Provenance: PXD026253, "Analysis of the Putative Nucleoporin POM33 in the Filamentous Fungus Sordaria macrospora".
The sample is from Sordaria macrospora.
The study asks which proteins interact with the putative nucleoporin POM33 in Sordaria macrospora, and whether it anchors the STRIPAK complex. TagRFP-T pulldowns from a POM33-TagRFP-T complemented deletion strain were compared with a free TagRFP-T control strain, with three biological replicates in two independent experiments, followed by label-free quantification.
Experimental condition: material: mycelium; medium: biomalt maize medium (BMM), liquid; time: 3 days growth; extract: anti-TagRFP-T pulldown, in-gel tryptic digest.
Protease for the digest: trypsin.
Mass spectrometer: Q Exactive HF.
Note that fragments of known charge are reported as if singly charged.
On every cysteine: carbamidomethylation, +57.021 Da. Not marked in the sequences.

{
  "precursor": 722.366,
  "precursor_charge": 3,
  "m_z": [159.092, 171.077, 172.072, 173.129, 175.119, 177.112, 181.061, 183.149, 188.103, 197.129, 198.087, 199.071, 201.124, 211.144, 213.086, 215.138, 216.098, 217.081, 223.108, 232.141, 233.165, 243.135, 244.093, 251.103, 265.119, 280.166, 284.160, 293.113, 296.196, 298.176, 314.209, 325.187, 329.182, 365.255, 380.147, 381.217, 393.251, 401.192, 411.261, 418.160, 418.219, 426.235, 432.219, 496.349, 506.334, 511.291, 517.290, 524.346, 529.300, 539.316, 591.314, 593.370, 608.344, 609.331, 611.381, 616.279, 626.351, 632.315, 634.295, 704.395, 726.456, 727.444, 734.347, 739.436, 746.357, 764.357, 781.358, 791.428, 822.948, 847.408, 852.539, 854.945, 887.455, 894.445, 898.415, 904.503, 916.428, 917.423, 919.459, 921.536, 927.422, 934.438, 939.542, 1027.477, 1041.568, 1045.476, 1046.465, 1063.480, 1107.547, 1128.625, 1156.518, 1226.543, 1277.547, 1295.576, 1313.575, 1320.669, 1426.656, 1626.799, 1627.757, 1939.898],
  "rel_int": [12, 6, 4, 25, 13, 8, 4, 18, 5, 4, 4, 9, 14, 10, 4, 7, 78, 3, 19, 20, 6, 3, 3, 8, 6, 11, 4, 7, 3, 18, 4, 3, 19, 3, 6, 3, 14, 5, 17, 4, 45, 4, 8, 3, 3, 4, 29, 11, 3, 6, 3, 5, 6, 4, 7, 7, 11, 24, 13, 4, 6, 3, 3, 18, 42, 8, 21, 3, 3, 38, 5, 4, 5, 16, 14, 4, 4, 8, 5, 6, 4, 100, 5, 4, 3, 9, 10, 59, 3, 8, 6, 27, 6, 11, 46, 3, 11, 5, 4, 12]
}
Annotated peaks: 175.119 (y1), 232.141 (y2), 418.219 (y3), 517.290 (y4), 632.315 (y5), 746.357 (y6), 847.408 (y7), 934.438 (y8), 1063.480 (y9), 1226.543 (y10), 1313.575 (y11), 1426.656 (y12), 216.098 (b2), 329.182 (b3), 426.235 (b4), 539.316 (b5), 626.351 (b6), 739.436 (b7), 939.542 (b9), 401.192 (y3-NH3), 916.428 (y8-H2O), 1045.476 (y9-H2O), 1295.576 (y11-H2O), 198.087 (b2-H2O), 199.071 (b2-NH3), 608.344 (b6-H2O), 921.536 (b9-H2O), 188.103 (a2), 173.129 (int(IS-CO)), 183.149 (int(LP-CO)), 201.124 (int(IS)), 211.144 (int(LP)), 217.081 (int(ES)), 223.108 (int(SY-CO)), 251.103 (int(SY)), 265.119 (int(YE-CO)), 280.166 (int(PIS-H2O)), 293.113 (int(YE)), 296.196 (int(ISL-H2O)), 298.176 (int(PIS)), 314.209 (int(ISL)), 325.187 (int(NLP)), 380.147 (int(SYE)), 411.261 (int(LPIS)), 418.160 (int(STND)), 524.346 (int(PISLL)), 611.381 (int(PISLLS)), 159.092 (immonium W)
Peptide candidates:
1. TNLPISLLSYESTNDVWGR [99%]
Modifications: none
Molecular formula: C96H149N25O32
Calculated monoisotopic mass: 2164.0800 Da
Explained intensity: 74%
Source protein: amidase (SMACR_01628, A0A8S8ZWM5)
Species: Sordaria macrospora
Measured neutral mass: 2164.076 Da